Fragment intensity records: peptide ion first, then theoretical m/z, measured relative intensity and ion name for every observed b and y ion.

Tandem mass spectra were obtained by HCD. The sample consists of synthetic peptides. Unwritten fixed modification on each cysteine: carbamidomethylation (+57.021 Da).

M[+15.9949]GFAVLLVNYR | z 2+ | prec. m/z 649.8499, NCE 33
moz:175.12 | y:100 | ann:y(1)
moz:205.06 | y:15 | ann:b(2)
moz:338.18 | y:5 | ann:y(2)
moz:352.13 | y:20 | ann:b(3)
moz:551.29 | y:10 | ann:y(4)
moz:664.38 | y:19 | ann:y(5)
moz:777.46 | y:32 | ann:y(6)
moz:876.53 | y:19 | ann:y(7)
moz:947.57 | y:17 | ann:y(8)
moz:1151.66 | y:6 | ann:y(10)

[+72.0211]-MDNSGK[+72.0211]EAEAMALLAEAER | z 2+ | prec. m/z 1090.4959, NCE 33
moz:175.12 | y:42 | ann:y(1)
moz:304.16 | y:2 | ann:y(2)
moz:375.20 | y:4 | ann:y(3)
moz:504.24 | y:3 | ann:y(4)
moz:575.28 | y:6 | ann:y(5)
moz:688.36 | y:100 | ann:y(6)
moz:801.45 | y:6 | ann:y(7)
moz:872.48 | y:5 | ann:y(8)
moz:1074.56 | y:4 | ann:y(10)
moz:1203.60 | y:8 | ann:y(11)
moz:1274.64 | y:11 | ann:y(12)
moz:1403.68 | y:10 | ann:y(13)
moz:1603.80 | y:3 | ann:y(14)
moz:1660.82 | y:4 | ann:y(15)

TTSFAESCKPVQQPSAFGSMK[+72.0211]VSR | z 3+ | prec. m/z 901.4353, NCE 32
moz:175.12 | y:77 | ann:y(1)
moz:203.10 | y:43 | ann:b(2)
moz:262.15 | y:20 | ann:y(2)
moz:290.13 | y:14 | ann:b(3)
moz:437.20 | y:3 | ann:b(4)
moz:492.25 | y:5 | ann:y(8)²⁺
moz:506.72 | y:1 | ann:b(9)²⁺
moz:508.24 | y:6 | ann:b(5)
moz:561.34 | y:6 | ann:y(4)
moz:619.81 | y:17 | ann:y(11)²⁺
moz:637.28 | y:4 | ann:b(6)
moz:692.38 | y:9 | ann:y(5)
moz:747.87 | y:3 | ann:y(13)²⁺
moz:779.41 | y:10 | ann:y(6)
moz:836.43 | y:56 | ann:y(7)
moz:909.98 | y:6 | ann:y(16)²⁺
moz:983.50 | y:34 | ann:y(8)
moz:1054.54 | y:25 | ann:y(9)
moz:1141.57 | y:14 | ann:y(10)
moz:1238.62 | y:100 | ann:y(11)
moz:1366.68 | y:19 | ann:y(12)
moz:1494.74 | y:10 | ann:y(13)
moz:1690.86 | y:9 | ann:y(15)
moz:1818.95 | y:3 | ann:y(16)

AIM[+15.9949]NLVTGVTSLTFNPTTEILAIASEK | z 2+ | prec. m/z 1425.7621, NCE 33
moz:147.11 | y:45 | ann:y(1)
moz:185.13 | y:22 | ann:b(2)
moz:363.19 | y:31 | ann:y(3)
moz:434.22 | y:81 | ann:y(4)
moz:446.21 | y:64 | ann:b(4)
moz:547.31 | y:53 | ann:y(5)
moz:559.29 | y:100 | ann:b(5)
moz:618.35 | y:45 | ann:y(6)
moz:658.36 | y:49 | ann:b(6)
moz:731.43 | y:57 | ann:y(7)
moz:844.51 | y:27 | ann:y(8)
moz:1272.70 | y:61 | ann:y(12)
moz:1386.75 | y:32 | ann:y(13)
moz:1634.86 | y:26 | ann:y(15)

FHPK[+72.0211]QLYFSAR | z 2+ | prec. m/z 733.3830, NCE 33
moz:175.12 | y:5 | ann:y(1)
moz:246.16 | y:1 | ann:y(2)
moz:285.13 | y:50 | ann:b(2)
moz:333.19 | y:1 | ann:y(3)
moz:382.19 | y:1 | ann:b(3)
moz:480.26 | y:3 | ann:y(4)
moz:542.79 | y:1 | ann:y(8)²⁺
moz:591.32 | y:21 | ann:y(9)²⁺
moz:643.32 | y:5 | ann:y(5)
moz:646.33 | y:1 | ann:b(10)²⁺
moz:659.85 | y:2 | ann:y(10)²⁺
moz:756.40 | y:6 | ann:y(6)
moz:823.45 | y:1 | ann:b(6)
moz:884.46 | y:13 | ann:y(7)
moz:1084.58 | y:8 | ann:y(8)
moz:1181.63 | y:100 | ann:y(9)

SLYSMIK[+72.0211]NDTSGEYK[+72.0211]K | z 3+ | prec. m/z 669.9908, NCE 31
moz:147.11 | y:36 | ann:y(1)
moz:201.12 | y:100 | ann:b(2)
moz:255.65 | y:2 | ann:y(3)²⁺
moz:320.17 | y:7 | ann:y(4)²⁺
moz:347.23 | y:42 | ann:y(2)
moz:348.68 | y:2 | ann:y(5)²⁺
moz:364.19 | y:90 | ann:b(3)
moz:442.72 | y:5 | ann:y(7)²⁺
moz:451.22 | y:17 | ann:b(4)
moz:500.24 | y:2 | ann:y(8)²⁺
moz:510.29 | y:64 | ann:y(3)
moz:582.26 | y:16 | ann:b(5)
moz:639.33 | y:26 | ann:y(4)
moz:657.31 | y:28 | ann:y(10)²⁺
moz:695.34 | y:22 | ann:b(6)
moz:696.36 | y:83 | ann:y(5)
moz:713.86 | y:1 | ann:y(11)²⁺
moz:779.38 | y:1 | ann:y(12)²⁺
moz:783.39 | y:93 | ann:y(6)
moz:831.37 | y:2 | ann:b(14)²⁺
moz:884.44 | y:41 | ann:y(7)
moz:895.46 | y:11 | ann:b(7)
moz:904.42 | y:2 | ann:y(14)²⁺
moz:999.46 | y:30 | ann:y(8)
moz:1009.50 | y:2 | ann:b(8)
moz:1113.51 | y:49 | ann:y(9)
moz:1225.58 | y:5 | ann:b(10)
moz:1313.62 | y:18 | ann:y(10)

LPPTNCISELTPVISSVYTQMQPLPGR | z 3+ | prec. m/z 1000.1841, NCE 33
moz:175.12 | y:21 | ann:y(1)
moz:211.14 | y:8 | ann:b(2)
moz:232.14 | y:4 | ann:y(2)
moz:308.20 | y:2 | ann:b(3)
moz:329.19 | y:100 | ann:y(3)
moz:442.28 | y:5 | ann:y(4)
moz:523.29 | y:3 | ann:b(5)
moz:539.33 | y:95 | ann:y(5)
moz:595.80 | y:1 | ann:y(10)²⁺
moz:667.39 | y:22 | ann:y(6)
moz:683.32 | y:13 | ann:b(6)
moz:796.40 | y:14 | ann:b(7)
moz:798.43 | y:27 | ann:y(7)
moz:883.43 | y:6 | ann:b(8)
moz:926.49 | y:20 | ann:y(8)
moz:1012.48 | y:24 | ann:b(9)
moz:1027.54 | y:35 | ann:y(9)
moz:1125.56 | y:22 | ann:b(10)
moz:1190.60 | y:58 | ann:y(10)
moz:1226.61 | y:41 | ann:b(11)
moz:1289.67 | y:10 | ann:y(11)
moz:1376.70 | y:12 | ann:y(12)
moz:1394.70 | y:2 | ann:y(25)²⁺
moz:1422.73 | y:15 | ann:b(13)
moz:1463.73 | y:19 | ann:y(13)
moz:1535.81 | y:3 | ann:b(14)
moz:1576.82 | y:6 | ann:y(14)
moz:1772.94 | y:3 | ann:y(16)

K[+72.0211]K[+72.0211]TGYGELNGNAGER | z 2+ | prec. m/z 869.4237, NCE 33
moz:175.12 | y:25 | ann:y(1)
moz:361.18 | y:8 | ann:y(3)
moz:401.24 | y:43 | ann:b(2)
moz:432.22 | y:7 | ann:y(4)
moz:502.29 | y:24 | ann:b(3)
moz:559.31 | y:7 | ann:b(4)
moz:603.28 | y:17 | ann:y(6)
moz:717.33 | y:18 | ann:y(7)
moz:830.41 | y:20 | ann:y(8)
moz:908.44 | y:5 | ann:b(7)
moz:1016.48 | y:57 | ann:y(10)
moz:1179.54 | y:21 | ann:y(11)
moz:1236.56 | y:43 | ann:y(12)
moz:1337.61 | y:100 | ann:y(13)
moz:1537.72 | y:9 | ann:y(14)

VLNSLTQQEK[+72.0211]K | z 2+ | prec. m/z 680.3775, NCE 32
moz:147.11 | y:38 | ann:y(1)
moz:213.16 | y:71 | ann:b(2)
moz:327.20 | y:32 | ann:b(3)
moz:347.23 | y:23 | ann:y(2)
moz:414.23 | y:17 | ann:b(4)
moz:473.76 | y:1 | ann:y(7)²⁺
moz:476.27 | y:17 | ann:y(3)
moz:517.28 | y:1 | ann:y(8)²⁺
moz:527.32 | y:1 | ann:b(5)
moz:574.30 | y:5 | ann:y(9)²⁺
moz:604.33 | y:31 | ann:y(4)
moz:628.37 | y:3 | ann:b(6)
moz:630.84 | y:2 | ann:y(10)²⁺
moz:732.39 | y:17 | ann:y(5)
moz:756.43 | y:2 | ann:b(7)
moz:833.44 | y:100 | ann:y(6)
moz:884.48 | y:1 | ann:b(8)
moz:946.52 | y:37 | ann:y(7)
moz:1013.53 | y:4 | ann:b(9)
moz:1033.55 | y:55 | ann:y(8)
moz:1147.60 | y:62 | ann:y(9)
moz:1260.68 | y:6 | ann:y(10)

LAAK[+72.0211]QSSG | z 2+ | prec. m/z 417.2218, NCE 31
moz:163.07 | y:100 | ann:y(2)
moz:185.13 | y:86 | ann:b(2)
moz:228.64 | y:12 | ann:b(4)²⁺
moz:250.10 | y:17 | ann:y(3)
moz:256.17 | y:13 | ann:b(3)
moz:292.67 | y:17 | ann:b(5)²⁺
moz:336.19 | y:10 | ann:b(6)²⁺
moz:378.16 | y:10 | ann:y(4)
moz:456.28 | y:53 | ann:b(4)
moz:578.28 | y:4 | ann:y(5)
moz:584.34 | y:29 | ann:b(5)
moz:649.32 | y:2 | ann:y(6)
moz:671.37 | y:21 | ann:b(6)
moz:720.35 | y:3 | ann:y(7)
moz:758.40 | y:4 | ann:b(7)